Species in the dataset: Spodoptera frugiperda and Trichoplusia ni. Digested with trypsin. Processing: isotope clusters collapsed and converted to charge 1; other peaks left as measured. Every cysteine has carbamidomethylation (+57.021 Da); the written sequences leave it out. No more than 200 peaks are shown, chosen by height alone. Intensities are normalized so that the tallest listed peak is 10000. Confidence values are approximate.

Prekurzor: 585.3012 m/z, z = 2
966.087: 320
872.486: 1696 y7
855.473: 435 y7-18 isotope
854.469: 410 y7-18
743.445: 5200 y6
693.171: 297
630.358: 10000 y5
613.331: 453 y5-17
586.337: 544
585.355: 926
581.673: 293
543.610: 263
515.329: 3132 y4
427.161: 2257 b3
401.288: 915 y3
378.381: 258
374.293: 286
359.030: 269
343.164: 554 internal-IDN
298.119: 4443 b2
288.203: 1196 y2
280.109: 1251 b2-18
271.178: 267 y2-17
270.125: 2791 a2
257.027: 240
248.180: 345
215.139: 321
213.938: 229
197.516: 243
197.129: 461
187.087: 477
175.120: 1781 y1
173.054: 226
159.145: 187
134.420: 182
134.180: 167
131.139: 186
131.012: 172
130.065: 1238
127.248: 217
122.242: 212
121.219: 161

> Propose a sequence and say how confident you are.
(-17.03)-QWEIDNLLR (prob. 0.99)

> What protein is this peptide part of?
GPI transamidase component PIG-S isoform X1 (LOC118274637, A0A9R0DSM0, Spodoptera frugiperda), residues 396 to 404; number of other genes with the same peptide: 2.

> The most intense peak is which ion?
The peak at m/z 630.358 comes from y5, that is, the last 5 residues (DNLLR), charge 1+.